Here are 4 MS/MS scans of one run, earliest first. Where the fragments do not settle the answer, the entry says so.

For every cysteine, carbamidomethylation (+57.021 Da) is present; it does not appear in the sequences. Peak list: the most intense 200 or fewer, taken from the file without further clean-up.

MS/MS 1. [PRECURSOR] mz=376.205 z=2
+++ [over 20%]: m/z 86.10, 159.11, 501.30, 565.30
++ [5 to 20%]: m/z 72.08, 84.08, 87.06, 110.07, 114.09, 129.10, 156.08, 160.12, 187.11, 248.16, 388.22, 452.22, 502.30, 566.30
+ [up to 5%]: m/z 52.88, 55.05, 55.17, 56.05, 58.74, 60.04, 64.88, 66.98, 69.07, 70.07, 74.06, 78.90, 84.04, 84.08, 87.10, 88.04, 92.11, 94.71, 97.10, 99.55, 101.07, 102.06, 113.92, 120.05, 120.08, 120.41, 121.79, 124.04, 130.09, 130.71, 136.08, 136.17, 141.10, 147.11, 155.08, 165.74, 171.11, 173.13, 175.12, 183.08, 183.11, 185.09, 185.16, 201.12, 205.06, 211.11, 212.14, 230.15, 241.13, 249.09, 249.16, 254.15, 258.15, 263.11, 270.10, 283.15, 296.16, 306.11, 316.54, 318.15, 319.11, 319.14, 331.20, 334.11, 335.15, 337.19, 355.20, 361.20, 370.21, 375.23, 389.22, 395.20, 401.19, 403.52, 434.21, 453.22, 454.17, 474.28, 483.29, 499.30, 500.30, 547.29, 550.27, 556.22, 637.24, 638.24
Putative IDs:
* SVIGM[Oxidation]TK - 90%
Fragment matches:
mz,ion
60.04,a1
72.08,imm V
74.06,imm T
84.08,imm K-NH3
86.10,imm L/I
87.10,imm L/I isotope
129.10,y1-H2O
130.09,y1-NH3
147.11,y1
159.11,a2
160.12,a2 isotope
171.11,IG internal
187.11,b2
205.06,GM[Oxidation] internal
230.15,y2-H2O
248.16,y2
249.09,M[Oxidation]T internal
249.16,y2 isotope
283.15,y5++
306.11,GM[Oxidation]T internal
318.15,IGM[Oxidation] internal
331.20,y3-CH4SO
388.22,y4-CH4SO
389.22,y4-CH4SO isotope
395.20,y3
434.21,y4-H2O
452.22,y4
453.22,y4 isotope
501.30,y5-CH4SO
502.30,y5-CH4SO isotope
547.29,y5-H2O
565.30,y5
566.30,y5 isotope

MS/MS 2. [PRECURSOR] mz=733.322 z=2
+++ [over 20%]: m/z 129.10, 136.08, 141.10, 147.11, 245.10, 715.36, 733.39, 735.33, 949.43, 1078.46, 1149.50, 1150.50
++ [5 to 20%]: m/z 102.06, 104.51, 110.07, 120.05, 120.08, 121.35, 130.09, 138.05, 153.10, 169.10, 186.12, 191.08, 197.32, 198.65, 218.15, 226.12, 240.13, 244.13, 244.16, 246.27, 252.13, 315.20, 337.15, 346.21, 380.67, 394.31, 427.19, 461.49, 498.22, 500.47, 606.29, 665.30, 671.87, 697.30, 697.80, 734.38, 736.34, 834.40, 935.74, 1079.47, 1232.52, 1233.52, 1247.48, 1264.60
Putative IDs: no reliable match

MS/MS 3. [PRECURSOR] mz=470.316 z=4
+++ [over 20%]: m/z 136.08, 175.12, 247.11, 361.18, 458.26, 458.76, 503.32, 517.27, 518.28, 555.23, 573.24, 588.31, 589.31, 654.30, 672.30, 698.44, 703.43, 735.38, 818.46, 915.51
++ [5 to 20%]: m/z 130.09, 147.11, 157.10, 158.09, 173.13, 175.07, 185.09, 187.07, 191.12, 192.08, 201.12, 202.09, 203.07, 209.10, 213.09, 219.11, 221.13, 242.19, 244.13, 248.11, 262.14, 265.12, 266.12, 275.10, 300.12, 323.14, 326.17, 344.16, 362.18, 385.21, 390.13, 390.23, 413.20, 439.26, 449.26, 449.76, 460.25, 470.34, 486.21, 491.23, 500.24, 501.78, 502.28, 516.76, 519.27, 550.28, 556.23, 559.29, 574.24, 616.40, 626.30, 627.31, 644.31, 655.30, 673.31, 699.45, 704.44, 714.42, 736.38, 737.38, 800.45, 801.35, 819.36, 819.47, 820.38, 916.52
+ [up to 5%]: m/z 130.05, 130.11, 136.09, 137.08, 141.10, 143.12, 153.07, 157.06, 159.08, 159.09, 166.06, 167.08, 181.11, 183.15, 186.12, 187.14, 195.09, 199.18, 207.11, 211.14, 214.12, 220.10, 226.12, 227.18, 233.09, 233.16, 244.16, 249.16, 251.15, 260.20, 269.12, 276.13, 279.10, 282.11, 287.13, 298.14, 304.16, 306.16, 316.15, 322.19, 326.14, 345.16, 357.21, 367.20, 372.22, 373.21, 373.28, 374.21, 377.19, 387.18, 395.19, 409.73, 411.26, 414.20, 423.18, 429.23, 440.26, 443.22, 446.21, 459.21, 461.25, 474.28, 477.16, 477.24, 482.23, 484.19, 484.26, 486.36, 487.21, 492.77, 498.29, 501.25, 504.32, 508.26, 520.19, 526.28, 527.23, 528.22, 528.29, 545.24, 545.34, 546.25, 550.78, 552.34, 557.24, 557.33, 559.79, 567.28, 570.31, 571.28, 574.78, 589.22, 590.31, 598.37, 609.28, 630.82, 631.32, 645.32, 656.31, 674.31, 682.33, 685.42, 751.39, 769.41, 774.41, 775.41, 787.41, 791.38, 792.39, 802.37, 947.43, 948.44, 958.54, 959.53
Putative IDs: unidentified

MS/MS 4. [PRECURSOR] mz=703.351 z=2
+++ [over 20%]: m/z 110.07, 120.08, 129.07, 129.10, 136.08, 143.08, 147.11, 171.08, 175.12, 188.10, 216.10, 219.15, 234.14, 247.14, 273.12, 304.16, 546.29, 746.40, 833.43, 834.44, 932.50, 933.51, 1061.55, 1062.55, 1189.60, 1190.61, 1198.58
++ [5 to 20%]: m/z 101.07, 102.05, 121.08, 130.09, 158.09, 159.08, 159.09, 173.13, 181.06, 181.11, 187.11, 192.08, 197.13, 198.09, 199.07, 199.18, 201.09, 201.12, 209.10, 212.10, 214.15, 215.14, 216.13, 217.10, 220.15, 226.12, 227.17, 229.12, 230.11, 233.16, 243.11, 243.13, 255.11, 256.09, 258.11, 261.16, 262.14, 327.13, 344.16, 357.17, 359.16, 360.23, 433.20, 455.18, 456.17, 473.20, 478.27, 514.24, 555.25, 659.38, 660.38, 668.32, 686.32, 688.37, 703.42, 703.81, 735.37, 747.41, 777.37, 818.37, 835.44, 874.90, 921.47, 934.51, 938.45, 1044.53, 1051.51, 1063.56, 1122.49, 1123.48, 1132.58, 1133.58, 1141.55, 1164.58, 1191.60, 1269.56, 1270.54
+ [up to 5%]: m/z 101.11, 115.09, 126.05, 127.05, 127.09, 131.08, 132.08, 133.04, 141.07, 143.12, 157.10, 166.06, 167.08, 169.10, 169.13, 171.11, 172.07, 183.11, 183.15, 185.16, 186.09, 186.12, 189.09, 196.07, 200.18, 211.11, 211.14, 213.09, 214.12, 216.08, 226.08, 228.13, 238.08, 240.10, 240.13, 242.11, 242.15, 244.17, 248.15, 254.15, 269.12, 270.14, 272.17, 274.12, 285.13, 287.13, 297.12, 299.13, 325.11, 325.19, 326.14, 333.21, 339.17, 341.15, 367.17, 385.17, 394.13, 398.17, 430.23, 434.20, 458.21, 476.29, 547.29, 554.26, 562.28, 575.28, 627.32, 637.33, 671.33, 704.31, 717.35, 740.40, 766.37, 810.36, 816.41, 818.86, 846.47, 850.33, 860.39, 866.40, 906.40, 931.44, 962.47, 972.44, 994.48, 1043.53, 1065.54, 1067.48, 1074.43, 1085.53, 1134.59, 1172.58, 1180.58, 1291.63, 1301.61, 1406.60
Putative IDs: unassigned

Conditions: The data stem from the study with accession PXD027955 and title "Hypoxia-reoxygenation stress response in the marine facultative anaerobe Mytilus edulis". Source species: Mytilus edulis. Digestive gland mitochondria; Pro-Q Diamond phosphoprotein enrichment; short SDS-PAGE, in-gel reduction, alkylation, trypsin digestion, StageTip cleanup; nano-LC reversed phase ESI-MS/MS on Q Exactive Plus, label-free. Experimental condition: material: digestive gland mitochondria; extract: phosphoprotein enrichment; treatment: hypoxia-reoxygenation (10 min anoxia, 15 min reoxygenation). The protease used was trypsin.